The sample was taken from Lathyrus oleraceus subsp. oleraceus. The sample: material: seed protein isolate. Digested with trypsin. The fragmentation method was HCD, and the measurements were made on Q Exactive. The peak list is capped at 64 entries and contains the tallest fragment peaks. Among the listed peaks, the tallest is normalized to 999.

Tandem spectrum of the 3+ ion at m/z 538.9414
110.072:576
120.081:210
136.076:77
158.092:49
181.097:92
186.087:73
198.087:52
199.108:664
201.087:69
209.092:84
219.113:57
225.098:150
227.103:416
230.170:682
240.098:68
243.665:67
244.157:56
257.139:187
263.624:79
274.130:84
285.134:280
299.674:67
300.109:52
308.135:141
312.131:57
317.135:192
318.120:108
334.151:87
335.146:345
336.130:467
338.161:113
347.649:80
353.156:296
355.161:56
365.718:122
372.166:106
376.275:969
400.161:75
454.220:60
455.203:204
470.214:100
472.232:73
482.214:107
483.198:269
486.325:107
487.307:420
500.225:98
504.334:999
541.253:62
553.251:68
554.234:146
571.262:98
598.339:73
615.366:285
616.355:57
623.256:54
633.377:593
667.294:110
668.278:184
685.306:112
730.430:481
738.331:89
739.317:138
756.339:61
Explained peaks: y1 +K(+229.16) 376.275; y2 +Q 504.334; y3 +E 633.377; y4 +P 730.430; y4(2+) 365.718; b3 +QSH 353.156; b4 +F 500.225; b5 +A 571.262; b6 +N 685.306; b7 +A 756.339; y2-H2O 486.325; y2-NH3 487.307; y2-NH3(2+) 244.157; y3-H2O 615.366; y3-NH3 616.355; b2-H2O 198.087; b3-H2O 335.146; b3-NH3 336.130; b4-H2O 482.214; b4-NH3 483.198; b5-H2O 553.251; b5-NH3 554.234; b6-H2O 667.294; b6-NH3 668.278; b6-H2O(2+) 334.151; b7-H2O 738.331; b7-NH3 739.317; a4 472.232; internal-AN-CO 158.092; internal-AN 186.087; internal-EP-CO 199.108; internal-AE 201.087; internal-EP-H2O 209.092; internal-FA 219.113; internal-SH 225.098; internal-EP 227.103; internal-HF-CO 257.139; internal-HF 285.134; internal-PEQ 355.161; internal-SHF 372.166; internal-HFAN 470.214; immonium H 110.072; immonium F 120.081; intact tag 230.170
Top candidate: QSHFANAEPEQK(+229.16)
ID confidence: 99%
Monoisotopic mass: 1613.8001 Da | Source protein: Convicilin (cvc, Q9M3X6) | Position in protein: 583-594 | Species: Pisum sativum | Neutral mass: 1613.802 Da | Order taken from the database: Q1-H3